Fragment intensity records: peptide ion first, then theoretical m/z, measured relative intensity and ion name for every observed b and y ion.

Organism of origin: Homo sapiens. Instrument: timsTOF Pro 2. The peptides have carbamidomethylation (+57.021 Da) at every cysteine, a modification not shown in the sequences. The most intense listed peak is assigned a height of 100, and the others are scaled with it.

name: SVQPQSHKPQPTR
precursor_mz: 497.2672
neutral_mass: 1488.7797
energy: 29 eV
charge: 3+
mzs: [363.7165, 373.2194, 432.2459, 475.7620, 501.2780, 539.7913, 588.3176, 598.3307, 726.4257, 863.4846, 950.5167, 1078.5752, 1175.6279]
intensities: [35, 32, 26, 31, 8, 23, 75, 100, 27, 12, 18, 20, 15]
annotation: ["y6²⁺", "y3", "y7²⁺", "y8²⁺", "y4", "y9²⁺", "y10²⁺", "y5", "y6", "y7", "y8", "y9", "y10"]

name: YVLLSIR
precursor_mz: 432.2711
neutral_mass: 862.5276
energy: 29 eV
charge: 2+
mzs: [375.2350, 488.3191, 489.3072, 601.4032, 700.4716]
intensities: [62, 100, 76, 87, 40]
annotation: ["y3", "y4", "b4", "y5", "y6"]

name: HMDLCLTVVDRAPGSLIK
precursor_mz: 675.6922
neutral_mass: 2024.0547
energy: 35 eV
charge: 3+
mzs: [269.1067, 384.1336, 497.2177, 614.3872, 657.2484, 684.9141, 685.4243, 706.3447, 764.9294, 770.3324, 826.8978, 841.5254, 878.9849, 883.4398, 939.9819, 944.5052, 956.5524, 1055.6207, 1069.5168, 1184.5438, 1255.7368]
intensities: [33, 100, 13, 26, 25, 23, 26, 22, 49, 32, 45, 11, 54, 49, 12, 25, 40, 72, 11, 11, 25]
annotation: ["b2", "b3", "b4", "y6", "b5", "y13²⁺", "y7", "b12²⁺", "y14²⁺", "b6", "b15²⁺", "y8", "y16²⁺", "b16²⁺", "b17²⁺", "y17²⁺", "y9", "y10", "b9", "b10", "y12"]

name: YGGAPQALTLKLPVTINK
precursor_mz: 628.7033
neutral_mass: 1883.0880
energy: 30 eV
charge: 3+
mzs: [278.1135, 349.1506, 475.2875, 574.3559, 645.2991, 671.4086, 719.9532, 768.4796, 832.5089, 861.0197, 1126.7195, 1310.8406]
intensities: [53, 80, 38, 11, 29, 49, 53, 100, 55, 27, 15, 24]
annotation: ["b3", "b4", "y4", "y5", "b7", "y6", "y13²⁺", "y14²⁺", "y16²⁺", "y17²⁺", "y10", "y12"]

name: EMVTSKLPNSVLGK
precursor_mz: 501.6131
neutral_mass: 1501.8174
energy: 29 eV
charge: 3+
mzs: [317.2183, 357.7109, 503.3188, 572.3402, 617.3617, 714.4145, 827.4985, 955.5935, 1000.5132, 1042.6255]
intensities: [40, 44, 33, 86, 34, 100, 30, 11, 65, 62]
annotation: ["y3", "y7²⁺", "y5", "y11²⁺", "y6", "y7", "y8", "y9", "b9", "y10"]

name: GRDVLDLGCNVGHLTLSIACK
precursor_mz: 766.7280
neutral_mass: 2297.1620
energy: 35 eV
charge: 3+
mzs: [307.1435, 329.1568, 378.1806, 428.2252, 491.2646, 521.7893, 541.3093, 550.3000, 550.7613, 578.2966, 599.8343, 600.2955, 656.3362, 656.8557, 691.3807, 697.3357, 736.8710, 753.8777, 765.3818, 769.4203, 792.4284, 804.4016, 821.9238, 826.4418, 860.9436, 879.4373, 904.4596, 905.5125, 961.0016, 985.5135, 996.5202, 1042.5714, 1099.5929, 1100.5153, 1198.6613, 1199.5837, 1256.6052, 1393.6641, 1529.7563]
intensities: [24, 10, 44, 24, 18, 48, 31, 7, 24, 16, 100, 41, 58, 9, 26, 62, 18, 34, 17, 32, 38, 31, 68, 15, 7, 15, 32, 31, 17, 22, 91, 29, 7, 47, 7, 16, 19, 17, 20]
annotation: ["y2", "b3", "y3", "b4", "y4", "y9²⁺", "b5", "y10²⁺", "b10²⁺", "y5", "y11²⁺", "b11²⁺", "b6", "y12²⁺", "y6", "b13²⁺", "y13²⁺", "b14²⁺", "y14²⁺", "b7", "y7", "b15²⁺", "y15²⁺", "b8", "b16²⁺", "y16²⁺", "b17²⁺", "y8", "b18²⁺", "y18²⁺", "b19²⁺", "y9", "y10", "b10", "y11", "b11", "b12", "b13", "y14"]

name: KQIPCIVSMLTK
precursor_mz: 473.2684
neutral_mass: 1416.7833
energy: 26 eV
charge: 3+
mzs: [314.1678, 361.2445, 370.2449, 467.2976, 579.3171, 581.3221, 627.3283, 678.3855, 740.4124, 791.4695]
intensities: [22, 59, 54, 9, 41, 9, 100, 71, 47, 19]
annotation: ["b5²⁺", "y3", "b3", "b4", "y5", "y10²⁺", "b5", "y6", "b6", "y7"]

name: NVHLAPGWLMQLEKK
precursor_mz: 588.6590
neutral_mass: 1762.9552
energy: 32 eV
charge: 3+
mzs: [275.2078, 323.2001, 351.1775, 404.2504, 438.2298, 464.2616, 494.7718, 517.3344, 535.2987, 566.8128, 615.3392, 632.3515, 645.3930, 689.3729, 776.4335, 875.4523, 889.5176, 1119.5768, 1300.7083]
intensities: [17, 100, 13, 14, 14, 14, 68, 69, 84, 31, 60, 29, 29, 91, 56, 16, 31, 68, 13]
annotation: ["y2", "y5²⁺", "b3", "y3", "b8²⁺", "b4", "b9²⁺", "y4", "b5", "y9²⁺", "y10²⁺", "b6", "y5", "b7", "y6", "b8", "y7", "b10", "y11"]

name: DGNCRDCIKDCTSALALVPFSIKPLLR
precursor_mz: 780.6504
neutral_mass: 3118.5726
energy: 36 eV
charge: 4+
mzs: [487.3133, 498.3398, 535.8397, 585.3739, 617.7506, 626.4348, 677.4344, 697.7659, 739.5189, 769.4951, 791.8058, 813.0110, 826.5509, 827.3243, 878.2880, 919.3849, 973.6193, 991.3720, 1070.6721, 1169.7405, 1234.4939, 1502.7802]
intensities: [11, 100, 65, 9, 54, 35, 24, 24, 23, 31, 10, 13, 31, 20, 10, 22, 60, 21, 96, 20, 10, 50]
annotation: ["y8²⁺", "y4", "y9²⁺", "y10²⁺", "b10²⁺", "y5", "y12²⁺", "b11²⁺", "y6", "y14²⁺", "b13²⁺", "y15²⁺", "y7", "b14²⁺", "b7", "b16²⁺", "y8", "b8", "y9", "y10", "b10", "y26²⁺"]

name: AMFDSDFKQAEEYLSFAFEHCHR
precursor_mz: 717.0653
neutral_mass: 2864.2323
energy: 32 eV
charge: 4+
mzs: [305.1374, 312.1779, 443.1928, 465.1802, 472.2085, 478.7114, 552.2123, 552.2456, 595.7617, 609.2674, 652.3036, 700.2953, 733.8353, 738.3100, 798.3566, 862.8779, 885.3784, 898.3965, 942.4026, 956.4155, 962.4258, 1026.4733, 1103.4840, 1141.4983, 1157.5209, 1190.5160, 1197.5228, 1303.6001]
intensities: [32, 19, 42, 44, 59, 41, 100, 99, 91, 37, 32, 35, 34, 57, 23, 10, 9, 49, 9, 11, 53, 68, 40, 21, 12, 10, 10, 30]
annotation: ["y4²⁺", "y2", "y6²⁺", "b4", "y3", "y7²⁺", "b5", "y8²⁺", "y9²⁺", "y4", "y10²⁺", "b12²⁺", "y11²⁺", "y5", "y12²⁺", "y13²⁺", "y6", "y14²⁺", "b8", "y7", "y15²⁺", "y16²⁺", "y8", "b10", "y18²⁺", "y9", "b20²⁺", "y10"]

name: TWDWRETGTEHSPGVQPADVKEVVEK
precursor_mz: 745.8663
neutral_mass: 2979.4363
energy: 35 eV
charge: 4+
mzs: [276.1554, 403.1612, 474.2922, 603.3348, 621.3405, 699.3854, 743.8209, 747.9117, 830.4982, 934.4216, 945.5251, 1075.9800, 1113.6150]
intensities: [17, 62, 17, 78, 38, 38, 73, 100, 18, 20, 87, 97, 17]
annotation: ["y2", "b3", "y4", "y5", "y11²⁺", "y13²⁺", "b12²⁺", "y14²⁺", "y7", "b16²⁺", "y8", "b19²⁺", "y10"]

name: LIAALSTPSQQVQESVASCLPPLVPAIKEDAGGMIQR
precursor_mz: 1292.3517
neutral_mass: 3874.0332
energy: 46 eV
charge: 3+
mzs: [298.2125, 303.1775, 369.2496, 416.2616, 482.3337, 547.3021, 569.3657, 604.3235, 670.4134, 693.3639, 732.3821, 742.8981, 767.4662, 847.9666, 896.4929, 953.0350, 1033.0503, 1104.5466, 1112.0848, 1205.1351, 1209.6837, 1217.6307, 1269.6564, 1385.7206, 1447.2491, 1466.7849, 1603.3208, 1607.8550, 1653.8447, 1697.3607]
intensities: [57, 31, 89, 13, 100, 51, 37, 41, 61, 84, 15, 89, 89, 53, 83, 36, 15, 28, 29, 16, 55, 17, 36, 28, 84, 16, 53, 16, 31, 17]
annotation: ["b3", "y2", "b4", "y3", "b5", "y4", "b6", "y5", "b7", "y13²⁺", "y7", "y14²⁺", "b8", "y16²⁺", "y17²⁺", "y18²⁺", "y19²⁺", "y10", "y21²⁺", "y23²⁺", "b12", "y11", "y24²⁺", "y13", "y27²⁺", "b14", "y30²⁺", "b31²⁺", "y31²⁺", "y32²⁺"]